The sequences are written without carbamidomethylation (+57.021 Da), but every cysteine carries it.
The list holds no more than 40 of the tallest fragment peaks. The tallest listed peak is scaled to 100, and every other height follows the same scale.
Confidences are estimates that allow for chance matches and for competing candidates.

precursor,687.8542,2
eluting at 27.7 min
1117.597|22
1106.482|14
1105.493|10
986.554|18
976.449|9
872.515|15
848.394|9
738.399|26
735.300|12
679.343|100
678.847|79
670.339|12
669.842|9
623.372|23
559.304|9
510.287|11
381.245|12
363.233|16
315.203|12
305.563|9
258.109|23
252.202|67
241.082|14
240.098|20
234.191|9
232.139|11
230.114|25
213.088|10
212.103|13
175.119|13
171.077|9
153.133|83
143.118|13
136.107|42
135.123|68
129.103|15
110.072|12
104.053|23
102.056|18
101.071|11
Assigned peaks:
153.133 → y1
252.202 → y2
381.245 → y3
510.287 → y4
623.372 → y5
738.399 → y6
872.515 → y7
986.554 → y8
1117.597 → y9
559.304 → y9^2
258.109 → b2
135.123 → y1-H2O
136.107 → y1-NH3
234.191 → y2-H2O
363.233 → y3-H2O
240.098 → b2-H2O
241.082 → b2-NH3
848.394 → b7-NH3
976.449 → b8-H2O
1105.493 → b9-H2O
1106.482 → b9-NH3
101.071 → a1
230.114 → a2
678.847 → parent-H2O^2
679.343 → parent-NH3^2
102.056 → Imm-E
104.053 → Imm-M
Top hit: QEMNK[+6.0201]DLEEVK[+6.0201], almost certain
Modified residues: a heavy SILAC label on K5 and a heavy SILAC label on K11
Molecular formula: C44[13C]12H95N15O22S
Calculated mass: 1373.6899 Da
Precursor mass error: +2.8 ppm
Matched intensity: 84%
Bonds covered: 9 of 10
Protein's organism: Mus musculus
Stretches of unproven order: Q1-E2

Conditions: Origin (species): Mus musculus. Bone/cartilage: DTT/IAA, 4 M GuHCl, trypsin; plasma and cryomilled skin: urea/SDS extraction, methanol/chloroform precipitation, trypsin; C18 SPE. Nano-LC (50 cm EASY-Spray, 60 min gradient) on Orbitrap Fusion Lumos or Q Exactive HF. Sample details: treatment: pulsed SILAC heavy lysine diet. Digestion of the proteins employed trypsin. The fragments were produced by HCD.